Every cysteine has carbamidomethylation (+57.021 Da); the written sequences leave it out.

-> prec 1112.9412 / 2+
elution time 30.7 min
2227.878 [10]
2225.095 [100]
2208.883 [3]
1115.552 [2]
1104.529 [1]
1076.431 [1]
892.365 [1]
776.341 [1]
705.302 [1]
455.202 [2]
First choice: GELAEEFDEEGNEASYPAHM
Confidence in the match: 60%
Labelled peaks: 455.20 (y4), 705.30 (y6), 1076.43 (y10), 776.34 (b7)

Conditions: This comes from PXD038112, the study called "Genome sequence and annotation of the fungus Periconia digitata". Biological source: Periconia digitata. Mycelium ground in liquid nitrogen, sequential Tris/NaCl/urea/guanidine extraction, reduction, alkylation, trypsin digestion, C18 cleanup; nanoUHPLC timsTOF Pro PASEF DDA, Aurora C18 column, 57 min gradient. Conditions of this sample: strain: Y3 (CNCM I-4278); material: mycelium. Enzymatic digestion was performed using trypsin. Which instrument? timsTOF Pro.